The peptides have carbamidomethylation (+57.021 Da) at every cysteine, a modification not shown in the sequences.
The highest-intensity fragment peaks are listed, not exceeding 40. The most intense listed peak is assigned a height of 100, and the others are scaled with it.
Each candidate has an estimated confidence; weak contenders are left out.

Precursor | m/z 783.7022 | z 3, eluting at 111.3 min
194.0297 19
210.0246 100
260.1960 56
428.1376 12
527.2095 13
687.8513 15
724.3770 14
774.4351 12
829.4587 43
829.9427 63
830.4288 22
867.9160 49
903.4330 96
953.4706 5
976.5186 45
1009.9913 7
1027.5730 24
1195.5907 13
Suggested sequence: GSDANVAGTSN(deam)GKEWERDVDIK
Posterior probability: 55%
Precursor neutral mass: 2348.085 Da
Annotated peaks: 260.20 (y2), 428.14 (b5-NH3), 527.21 (b6-NH3), 687.85 (y11²⁺), 867.92 (y15²⁺), 903.43 (y16²⁺), 1009.99 (y18²⁺)

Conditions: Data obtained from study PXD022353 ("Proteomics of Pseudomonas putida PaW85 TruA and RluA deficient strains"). Organism(s): Pseudomonas putida KT2440. Conditions of this sample: strain: PaW85 (KT2440 isogenic); material: whole cells; genotype: wild type; medium: M9 glucose + casamino acids; time: mid-log phase. Cleaved with trypsin. The experiment used LTQ Orbitrap XL as its mass spectrometer.